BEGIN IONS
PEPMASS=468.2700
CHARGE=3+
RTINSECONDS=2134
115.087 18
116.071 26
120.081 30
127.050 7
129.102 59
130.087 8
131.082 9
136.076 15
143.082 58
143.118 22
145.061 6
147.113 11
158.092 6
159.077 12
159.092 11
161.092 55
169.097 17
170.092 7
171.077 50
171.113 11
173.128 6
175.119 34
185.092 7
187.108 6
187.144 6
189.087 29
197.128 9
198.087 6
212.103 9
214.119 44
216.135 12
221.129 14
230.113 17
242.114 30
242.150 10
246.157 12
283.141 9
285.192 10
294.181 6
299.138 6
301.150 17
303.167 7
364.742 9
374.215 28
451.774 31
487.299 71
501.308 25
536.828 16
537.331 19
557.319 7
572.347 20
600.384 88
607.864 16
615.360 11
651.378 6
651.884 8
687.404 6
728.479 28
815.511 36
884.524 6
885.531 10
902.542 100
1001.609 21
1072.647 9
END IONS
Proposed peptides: {"TSAAAVSSKLLQAR": "99%"}
Modifications: none
Formula: C59H107N19O20
Calculated mass: 1401.7940 Da
Error: -4.1 ppm
Bond coverage: 13 of 13
Source protein: Dedicator of cytokinesis protein 8 (DOCK8, Q8NF50)
Protein positions: 886-899
Taxon: Homo sapiens
Order taken from the database: none
Peak assignments: 902.542 (y8), 600.384 (y5), 487.299 (y4), 143.082 (int. AA), 161.092 (a2), 171.077 (b2-H2O), 214.119 (int. AAA), 815.511 (y7), 175.119 (y1), 451.774 (y8^2), 242.114 (b3-H2O), 189.087 (b2), 728.479 (y6), 374.215 (y3), 501.308 (y9^2), 143.118 (int. AV-CO), 1001.609 (y9), 572.347 (y11^2), 537.331 (y10^2 isotope), 115.087 (int. AA-CO), 230.113 (int. SAA), 169.097 (int. VS-H2O), 301.150 (int. SAAA), 607.864 (y12^2), 536.828 (y10^2), 159.077 (int. SA), 216.135 (int. SK), 246.157 (y2), 171.113 (int. AV), 242.150 (int. LQ), 131.082 (int. SA-CO), 364.742 (y6^2), 1072.647 (y10), 212.103 (int. SAA-H2O), 651.884 (y13^2 isotope), 303.167 (int. SSK), 187.108 (int. VS), 158.092 (y1-NH3), 884.524 (y8-H2O), 651.378 (y13^2)

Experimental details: This sample is of Homo sapiens origin. The protein sample was treated with trypsin for digestion. Ions fragmented via HCD.